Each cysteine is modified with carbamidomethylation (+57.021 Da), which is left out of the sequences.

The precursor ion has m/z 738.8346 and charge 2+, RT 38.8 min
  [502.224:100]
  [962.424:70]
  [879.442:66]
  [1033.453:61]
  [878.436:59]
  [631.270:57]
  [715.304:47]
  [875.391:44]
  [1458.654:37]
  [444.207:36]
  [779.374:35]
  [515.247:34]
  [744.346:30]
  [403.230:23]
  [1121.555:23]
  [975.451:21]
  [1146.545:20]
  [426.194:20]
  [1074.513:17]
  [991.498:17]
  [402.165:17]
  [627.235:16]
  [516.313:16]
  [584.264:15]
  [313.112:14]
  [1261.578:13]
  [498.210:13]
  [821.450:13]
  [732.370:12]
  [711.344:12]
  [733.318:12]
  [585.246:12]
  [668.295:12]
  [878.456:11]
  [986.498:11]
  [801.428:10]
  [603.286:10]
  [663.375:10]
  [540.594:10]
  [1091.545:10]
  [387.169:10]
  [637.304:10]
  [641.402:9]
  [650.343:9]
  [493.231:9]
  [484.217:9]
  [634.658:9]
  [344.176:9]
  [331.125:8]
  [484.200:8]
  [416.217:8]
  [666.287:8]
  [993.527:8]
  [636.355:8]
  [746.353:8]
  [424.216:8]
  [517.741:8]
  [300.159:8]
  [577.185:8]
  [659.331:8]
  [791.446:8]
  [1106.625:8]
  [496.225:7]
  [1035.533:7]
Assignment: NTDLASMLEPDDR
P(correct): 0.99
Not ruled out: none
PTMs: none
Chemical formula: C59H97N17O25S
Calculated monoisotopic mass: 1475.6562 Da
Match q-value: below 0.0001
Organism: Caulobacter vibrioides
Precursor neutral mass: 1475.655 Da
Stretches of unproven order: N1-T2, P10-R13
Assignments: 313.112 [b(3)-H2O+]; 331.125 [b(3)+]; 387.169 [y(3)-H2O+]; 426.194 [b(4)-H2O+]; 444.207 [b(4)+]; 484.217 [y(4)-H2O+]; 498.210 [b(5)-NH3+]; 502.224 [y(4)+]; 515.247 [b(5)+]; 584.264 [b(6)-H2O+]; 585.246 [b(6)-NH3+]; 631.270 [y(5)+]; 715.304 [b(7)-H2O+]; 733.318 [b(7)+]; 744.346 [y(6)+]; 875.391 [y(7)+]; 962.424 [y(8)+]; 975.451 [b(9)+]; 1033.453 [y(9)+]; 1146.545 [y(10)+]; 1261.578 [y(11)+]
Likely co-fragmented peptide: LGEHNIDVLEGNEQFINAAK, charge 3, m/z 737.70; its peaks: 403.230 [y(4)+]; 516.313 [y(5)+]; 791.446 [y(7)+]; 878.436 [b(8)+]; 1091.545 [y(10)+]

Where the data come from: The sample comes from Caulobacter vibrioides NA1000. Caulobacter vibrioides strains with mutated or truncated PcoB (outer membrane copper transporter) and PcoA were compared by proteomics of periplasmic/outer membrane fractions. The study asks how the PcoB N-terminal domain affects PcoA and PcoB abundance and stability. Enzymatic digestion was performed using trypsin. The experiment used timsTOF Pro as its mass spectrometer.